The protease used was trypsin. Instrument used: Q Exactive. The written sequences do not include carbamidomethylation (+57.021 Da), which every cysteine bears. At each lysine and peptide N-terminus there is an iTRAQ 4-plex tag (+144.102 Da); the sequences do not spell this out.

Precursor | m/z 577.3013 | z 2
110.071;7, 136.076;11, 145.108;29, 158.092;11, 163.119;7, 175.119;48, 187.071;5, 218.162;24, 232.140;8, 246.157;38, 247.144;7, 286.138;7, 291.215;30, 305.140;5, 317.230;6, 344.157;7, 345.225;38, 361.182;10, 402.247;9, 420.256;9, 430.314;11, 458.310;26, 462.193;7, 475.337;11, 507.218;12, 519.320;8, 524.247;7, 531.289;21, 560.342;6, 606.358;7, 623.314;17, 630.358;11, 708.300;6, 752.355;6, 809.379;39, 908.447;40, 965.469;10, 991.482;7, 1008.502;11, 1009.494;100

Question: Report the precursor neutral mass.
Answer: By the relation M = (m/z − 1.00728) × 2, M is 1152.588 Da.

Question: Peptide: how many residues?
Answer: 9 residues.

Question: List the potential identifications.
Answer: TVGEVYGER
Est. probability: 99%

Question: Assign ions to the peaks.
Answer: {"y1": 175.12, "y3": 361.18, "y4": 524.25, "y5": 623.31, "y6": 752.36, "y7": 809.38, "y8": 908.45, "b1": 246.16, "b2": 345.23, "b3": 402.25, "b4": 531.29, "b5": 630.36, "y1-NH3": 158.09, "y3-NH3": 344.16, "y4-NH3": 507.22, "a1": 218.16, "a2": 317.23, "GE internal": 187.07, "VGE internal": 286.14, "immonium Y": 136.08, "whole tag": 145.11}